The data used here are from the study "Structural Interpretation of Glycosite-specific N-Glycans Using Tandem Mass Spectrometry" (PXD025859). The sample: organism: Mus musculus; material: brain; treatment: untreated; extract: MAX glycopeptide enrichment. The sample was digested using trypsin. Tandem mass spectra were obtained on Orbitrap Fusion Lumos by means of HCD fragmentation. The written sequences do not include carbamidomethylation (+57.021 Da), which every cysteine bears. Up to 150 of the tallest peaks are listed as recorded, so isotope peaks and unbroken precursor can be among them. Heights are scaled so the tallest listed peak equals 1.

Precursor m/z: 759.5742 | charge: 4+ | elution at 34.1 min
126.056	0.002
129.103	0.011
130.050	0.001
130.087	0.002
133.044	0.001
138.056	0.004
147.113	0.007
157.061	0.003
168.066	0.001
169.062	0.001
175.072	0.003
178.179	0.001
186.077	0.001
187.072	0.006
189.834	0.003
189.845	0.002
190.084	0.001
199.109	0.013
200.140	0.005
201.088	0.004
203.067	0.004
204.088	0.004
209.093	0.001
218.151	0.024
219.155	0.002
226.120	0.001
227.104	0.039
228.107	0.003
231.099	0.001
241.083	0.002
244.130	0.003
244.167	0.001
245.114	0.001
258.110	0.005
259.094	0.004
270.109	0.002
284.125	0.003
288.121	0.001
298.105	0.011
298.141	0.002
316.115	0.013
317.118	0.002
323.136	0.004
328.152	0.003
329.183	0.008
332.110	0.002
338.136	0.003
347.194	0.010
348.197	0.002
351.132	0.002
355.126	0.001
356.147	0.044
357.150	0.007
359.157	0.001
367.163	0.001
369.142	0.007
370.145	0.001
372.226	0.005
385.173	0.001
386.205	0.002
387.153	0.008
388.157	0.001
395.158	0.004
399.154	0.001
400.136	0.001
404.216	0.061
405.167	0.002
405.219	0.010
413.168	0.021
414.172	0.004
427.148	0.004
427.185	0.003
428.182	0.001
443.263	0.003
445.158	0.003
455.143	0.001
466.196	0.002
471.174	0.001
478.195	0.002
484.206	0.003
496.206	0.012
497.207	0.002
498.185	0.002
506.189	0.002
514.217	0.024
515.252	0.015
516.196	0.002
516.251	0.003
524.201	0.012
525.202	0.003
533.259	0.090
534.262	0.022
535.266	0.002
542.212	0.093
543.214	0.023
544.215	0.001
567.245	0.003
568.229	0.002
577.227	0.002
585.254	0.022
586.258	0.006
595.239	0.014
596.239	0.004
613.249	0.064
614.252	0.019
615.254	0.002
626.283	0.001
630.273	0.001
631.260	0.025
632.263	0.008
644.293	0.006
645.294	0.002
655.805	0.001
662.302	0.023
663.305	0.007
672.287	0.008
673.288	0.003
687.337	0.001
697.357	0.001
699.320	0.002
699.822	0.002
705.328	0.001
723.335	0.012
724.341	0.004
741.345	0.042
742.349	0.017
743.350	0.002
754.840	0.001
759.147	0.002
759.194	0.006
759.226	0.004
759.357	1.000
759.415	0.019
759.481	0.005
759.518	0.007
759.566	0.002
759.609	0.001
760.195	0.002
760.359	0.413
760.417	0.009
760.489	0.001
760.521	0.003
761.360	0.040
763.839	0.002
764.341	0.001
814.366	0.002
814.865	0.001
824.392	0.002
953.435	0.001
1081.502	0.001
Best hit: SDEENLKEECSSTESTQQEHEDAPGAK - 90%
Formula: C119H187N35O56S | Monoisotopic mass: 3034.2582 Da | Mass error: +3.1 ppm | Explained intensity: 3% | Cleavages seen: 14 of 26 | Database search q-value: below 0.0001 | Protein's organism: Mus musculus | Measured neutral mass: 3034.268 Da | Stretches of unproven order: S1-D2, E4-S12, T16-Q17, E21-D22, P24-G25
Ion assignments: y(1)-H2O+ at 129.103, y(1)-NH3+ at 130.087, imm(C(cam)) at 133.044, y(1)+ at 147.113, a(2)+ at 175.072, y(2)-H2O+ at 200.140, b(2)+ at 203.067, y(2)+ at 218.151, y(2)+ isotope at 219.155, b(3)+ at 332.110, y(4)+ at 372.226, y(5)+ at 443.263, y(12)++ at 655.805, y(7)+ at 687.337, y(13)++ at 699.320, y(13)++ isotope at 699.822, y(14)-H2O++ at 754.840, y(14)++ at 763.839, y(14)++ isotope at 764.341, y(15)++ at 814.366, y(15)++ isotope at 814.865, y(8)+ at 824.392, y(9)+ at 953.435, y(10)+ at 1081.502